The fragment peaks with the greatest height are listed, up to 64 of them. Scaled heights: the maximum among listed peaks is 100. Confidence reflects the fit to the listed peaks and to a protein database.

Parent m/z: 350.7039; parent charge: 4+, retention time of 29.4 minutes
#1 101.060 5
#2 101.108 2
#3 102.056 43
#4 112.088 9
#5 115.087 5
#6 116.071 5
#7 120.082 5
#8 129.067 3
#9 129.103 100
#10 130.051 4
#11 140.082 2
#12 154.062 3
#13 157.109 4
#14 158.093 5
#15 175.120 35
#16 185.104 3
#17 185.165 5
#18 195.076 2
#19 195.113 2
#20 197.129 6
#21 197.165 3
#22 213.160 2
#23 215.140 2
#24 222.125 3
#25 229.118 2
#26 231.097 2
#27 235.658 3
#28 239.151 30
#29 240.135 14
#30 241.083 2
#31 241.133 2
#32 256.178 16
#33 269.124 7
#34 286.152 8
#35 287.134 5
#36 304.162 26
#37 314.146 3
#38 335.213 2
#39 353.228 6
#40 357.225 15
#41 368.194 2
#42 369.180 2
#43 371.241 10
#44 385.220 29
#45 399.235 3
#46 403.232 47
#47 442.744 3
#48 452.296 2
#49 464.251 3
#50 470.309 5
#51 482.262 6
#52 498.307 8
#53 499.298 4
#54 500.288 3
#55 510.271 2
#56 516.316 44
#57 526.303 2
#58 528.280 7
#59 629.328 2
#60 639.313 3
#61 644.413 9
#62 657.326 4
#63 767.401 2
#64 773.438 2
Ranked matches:
- VRELEEKLVER [almost certain]
Calculated monoisotopic mass: 1398.7831 Da
Mass error: +2.4 ppm
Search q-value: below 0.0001
From protein: Ankycorbin (RAI14, Q9P0K7)
Observed mass: 1398.786 Da
Stretches of unproven order: V1-R2
Peak annotations: 175.120 y1 +R | 304.162 y2 +E | 403.232 y3 +V | 516.316 y4 +L | 644.413 y5 +K | 256.178 b2 +VR | 385.220 b3 +E | 498.307 b4 +L | 442.744 b7++ +EEK | 157.109 y1-H2O | 158.093 y1-NH3 | 286.152 y2-H2O | 287.134 y2-NH3 | 239.151 b2-NH3 | 368.194 b3-NH3 | 357.225 a3 | 470.309 a4 | 185.165 internal-LV-CO | 213.160 internal-LV | 229.118 internal-VE | 399.235 internal-REL | 528.280 internal-RELE | 101.108 K immonium | 102.056 E immonium | 112.088 R-NH3 immonium

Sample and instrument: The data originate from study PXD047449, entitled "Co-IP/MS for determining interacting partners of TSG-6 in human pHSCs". Taxonomy: Homo sapiens. The sample: material: primary hepatic stellate cells; treatment: vehicle (PBS); time: 1 h; extract: anti-His tag co-immunoprecipitation. enzyme=trypsin. Fragmentation: HCD; instrument: Orbitrap Fusion.